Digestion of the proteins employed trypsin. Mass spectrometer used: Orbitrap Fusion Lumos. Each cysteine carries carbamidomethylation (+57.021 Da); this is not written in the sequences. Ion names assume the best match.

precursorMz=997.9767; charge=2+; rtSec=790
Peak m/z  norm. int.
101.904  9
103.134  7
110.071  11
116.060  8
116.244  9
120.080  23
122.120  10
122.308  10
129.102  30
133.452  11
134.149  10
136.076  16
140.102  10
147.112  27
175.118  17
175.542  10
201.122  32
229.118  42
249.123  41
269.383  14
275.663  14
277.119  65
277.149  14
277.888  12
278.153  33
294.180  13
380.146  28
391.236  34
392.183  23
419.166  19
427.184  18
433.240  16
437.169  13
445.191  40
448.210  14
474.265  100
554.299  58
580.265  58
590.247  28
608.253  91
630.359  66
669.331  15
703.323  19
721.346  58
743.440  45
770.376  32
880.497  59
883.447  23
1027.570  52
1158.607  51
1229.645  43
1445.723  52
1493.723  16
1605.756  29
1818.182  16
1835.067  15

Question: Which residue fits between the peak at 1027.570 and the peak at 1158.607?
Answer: The spacing of 131.037 matches methionine (M), whose residue mass is 131.040.

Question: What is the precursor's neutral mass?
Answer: The m/z less the proton mass (1.00728), all multiplied by 2, is 1993.939 Da.

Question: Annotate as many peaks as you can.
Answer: 175.118 [y1+] | 474.265 [y4+] | 630.359 [y6+] | 743.440 [y7+] | 880.497 [y8+] | 1027.570 [y9+] | 1158.607 [y10+] | 1229.645 [y11+] | 1445.723 [y13+] | 1605.756 [y14+] | 277.119 [b2+] | 249.123 [a2+] | 110.071 [H immonium] | 120.080 [F immonium]

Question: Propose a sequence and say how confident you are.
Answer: EFLCSEAMFHLGVPTTR (near certain)

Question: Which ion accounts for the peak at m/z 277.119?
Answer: The identity of the m/z 277.119 peak is b2+: the first 2 residues (EF), charge 1+.